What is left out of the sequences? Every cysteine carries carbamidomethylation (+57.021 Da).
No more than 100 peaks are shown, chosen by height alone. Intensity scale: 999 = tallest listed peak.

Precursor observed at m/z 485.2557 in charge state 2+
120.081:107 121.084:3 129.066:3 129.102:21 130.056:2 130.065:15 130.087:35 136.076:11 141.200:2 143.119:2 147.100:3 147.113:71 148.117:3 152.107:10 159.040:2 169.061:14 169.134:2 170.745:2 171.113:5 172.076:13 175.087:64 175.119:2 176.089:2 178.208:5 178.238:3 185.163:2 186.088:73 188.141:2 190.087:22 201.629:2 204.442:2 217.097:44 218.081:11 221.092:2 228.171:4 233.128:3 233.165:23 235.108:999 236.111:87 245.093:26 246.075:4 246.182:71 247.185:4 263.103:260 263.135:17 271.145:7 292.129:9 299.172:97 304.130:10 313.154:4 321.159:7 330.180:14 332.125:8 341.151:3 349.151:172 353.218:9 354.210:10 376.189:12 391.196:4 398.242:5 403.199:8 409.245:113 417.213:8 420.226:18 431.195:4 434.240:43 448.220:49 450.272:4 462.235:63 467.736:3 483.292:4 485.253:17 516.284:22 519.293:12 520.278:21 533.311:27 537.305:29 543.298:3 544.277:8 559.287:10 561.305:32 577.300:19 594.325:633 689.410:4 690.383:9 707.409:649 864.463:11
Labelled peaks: {"147.113": "y(1)", "246.182": "y(2)", "409.245": "y(3)", "537.305": "y(4)", "594.325": "y(5)", "707.409": "y(6)", "354.210": "y(6)²⁺", "263.103": "b(2)", "376.189": "b(3)", "129.102": "y(1)-H2O", "130.087": "y(1)-NH3", "228.171": "y(2)-H2O", "519.293": "y(4)-H2O", "520.278": "y(4)-NH3", "577.300": "y(5)-NH3", "690.383": "y(6)-NH3", "245.093": "b(2)-H2O", "235.108": "a(2)", "485.253": "parent²⁺", "143.119": "int(LG-CO)", "171.113": "int(LG)", "186.088": "int(GQ)", "292.129": "int(QY)", "299.172": "int(LGQ)", "349.151": "int(GQY)", "391.196": "int(QYV)", "448.220": "int(GQYV)", "462.235": "int(LGQY)", "120.081": "F immonium", "136.076": "Y immonium", "121.084": "F immonium 13C", "148.117": "y(1) 13C", "236.111": "a(2) 13C", "247.185": "y(2) 13C"}
Hits:
#1 DFLGQYVK - 0.99
Calculated mass: 968.4967 Da | Mass error: +0.1 ppm | Intensity explained: 87% | Bond coverage: 6 of 7 | Protein: Isoleucine--tRNA ligase, cytoplasmic (LOC113503469, A0A7E5WKN8) | Residues: 364-371 | Species: Trichoplusia ni | Precursor neutral mass: 968.497 Da | Stretches of unproven order: D1-F2

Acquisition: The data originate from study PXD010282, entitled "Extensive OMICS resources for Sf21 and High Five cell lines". The study covers Spodoptera frugiperda and Trichoplusia ni. Recorded for this sample: strain: High Five; material: cells; extract: tryptic peptides, high pH reversed-phase prefractionated; method: MaxQuant Andromeda peak list, HCD FTMS. Proteins were proteolysed with trypsin. Fragment peaks have been charge-reduced to 1+ wherever their charge could be determined.